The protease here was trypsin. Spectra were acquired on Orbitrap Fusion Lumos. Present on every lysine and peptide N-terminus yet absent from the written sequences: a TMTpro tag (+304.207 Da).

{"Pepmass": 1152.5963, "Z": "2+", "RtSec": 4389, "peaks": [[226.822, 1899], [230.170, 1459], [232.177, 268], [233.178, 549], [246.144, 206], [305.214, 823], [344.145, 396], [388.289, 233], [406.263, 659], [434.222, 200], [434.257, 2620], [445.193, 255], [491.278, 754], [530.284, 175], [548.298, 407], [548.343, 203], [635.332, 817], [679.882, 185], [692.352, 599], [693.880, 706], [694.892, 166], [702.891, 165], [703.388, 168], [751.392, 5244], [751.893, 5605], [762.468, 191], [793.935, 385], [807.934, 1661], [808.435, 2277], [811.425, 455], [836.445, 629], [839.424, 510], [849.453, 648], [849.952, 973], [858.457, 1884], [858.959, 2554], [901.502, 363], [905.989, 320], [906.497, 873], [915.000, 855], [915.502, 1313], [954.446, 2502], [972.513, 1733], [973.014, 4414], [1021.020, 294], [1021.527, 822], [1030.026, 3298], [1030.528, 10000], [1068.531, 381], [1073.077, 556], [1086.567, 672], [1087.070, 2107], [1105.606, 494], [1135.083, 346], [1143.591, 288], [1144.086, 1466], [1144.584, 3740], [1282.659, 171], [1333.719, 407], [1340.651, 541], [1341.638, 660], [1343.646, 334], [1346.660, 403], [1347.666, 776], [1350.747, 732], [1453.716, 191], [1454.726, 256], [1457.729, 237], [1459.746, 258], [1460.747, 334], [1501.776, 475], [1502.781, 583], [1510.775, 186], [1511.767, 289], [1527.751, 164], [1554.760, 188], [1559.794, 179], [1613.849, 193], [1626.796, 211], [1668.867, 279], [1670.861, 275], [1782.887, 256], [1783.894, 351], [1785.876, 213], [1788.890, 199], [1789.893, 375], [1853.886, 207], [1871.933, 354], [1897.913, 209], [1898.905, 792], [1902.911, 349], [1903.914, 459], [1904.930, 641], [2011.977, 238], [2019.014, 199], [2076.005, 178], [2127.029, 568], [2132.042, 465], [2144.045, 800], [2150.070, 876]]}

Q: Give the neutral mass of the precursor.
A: 2303.178 Da, i.e. (m/z − 1.00728) × 2.

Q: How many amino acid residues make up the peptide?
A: 16 residues in total.

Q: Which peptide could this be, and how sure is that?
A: {"EGGSGFDKDITLDDLN": 0.99}

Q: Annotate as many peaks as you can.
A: 246.144 is y2; 1350.747 is y9; 434.257 is b1; 491.278 is b2; 548.298 is b3; 635.332 is b4; 692.352 is b5; 839.424 is b6; 954.446 is b7; 693.880 is b8²⁺; 1501.776 is b9; 751.392 is b9²⁺; 807.934 is b10²⁺; 858.457 is b11²⁺; 915.000 is b12²⁺; 972.513 is b13²⁺; 1030.026 is b14²⁺; 1086.567 is b15²⁺; 344.145 is y3-NH3; 1333.719 is y9-NH3; 530.284 is b3-H2O; 849.453 is b11-H2O²⁺; 849.952 is b11-NH3²⁺; 905.989 is b12-H2O²⁺; 1021.020 is b14-H2O²⁺; 406.263 is a1; 811.425 is a6; 1143.591 is parent-H2O²⁺; 1144.086 is parent-NH3²⁺; 445.193 is internal-TLDD; 762.468 is internal-KDIT; 305.214 is tag ion; 751.893 is b9²⁺+i; 808.435 is b10²⁺+i; 858.959 is b11²⁺+i; 915.502 is b12²⁺+i; 1144.584 is parent-NH3²⁺+i; 1502.781 is b9+i